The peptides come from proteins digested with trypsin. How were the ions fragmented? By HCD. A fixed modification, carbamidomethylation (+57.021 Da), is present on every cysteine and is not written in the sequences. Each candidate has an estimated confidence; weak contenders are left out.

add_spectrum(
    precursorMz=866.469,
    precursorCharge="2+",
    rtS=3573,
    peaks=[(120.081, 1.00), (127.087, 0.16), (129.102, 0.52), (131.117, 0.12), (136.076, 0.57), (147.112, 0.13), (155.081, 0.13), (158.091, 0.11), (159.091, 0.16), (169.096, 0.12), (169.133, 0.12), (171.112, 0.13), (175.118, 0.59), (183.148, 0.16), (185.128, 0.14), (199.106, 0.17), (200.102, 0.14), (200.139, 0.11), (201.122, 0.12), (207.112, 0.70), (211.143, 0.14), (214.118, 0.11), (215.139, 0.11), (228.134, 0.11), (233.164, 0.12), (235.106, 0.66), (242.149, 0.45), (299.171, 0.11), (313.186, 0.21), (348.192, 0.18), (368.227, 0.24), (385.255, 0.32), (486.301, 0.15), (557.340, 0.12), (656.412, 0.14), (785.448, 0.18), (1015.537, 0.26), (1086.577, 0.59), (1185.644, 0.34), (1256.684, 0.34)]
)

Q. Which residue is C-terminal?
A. The residue is arginine (R).

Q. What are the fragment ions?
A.
* 120.081 = F immonium
* 158.091 = y1-NH3
* 171.112 = internal AV
* 175.118 = y1
* 183.148 = internal PL-CO
* 199.106 = internal TP
* 200.102 = internal QA
* 207.112 = a2
* 211.143 = internal PL
* 235.106 = b2
* 242.149 = internal LQ
* 299.171 = internal QAV
* 313.186 = internal LQA
* 348.192 = b3
* 368.227 = y3-NH3
* 385.255 = y3
* 486.301 = y4
* 557.340 = y5
* 656.412 = y6
* 785.448 = y7
* 1015.537 = y9
* 1086.577 = y10
* 1185.644 = y11
* 1256.684 = y12

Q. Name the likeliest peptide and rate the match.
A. {"SFLQAVATEEVATPLR": "99%"}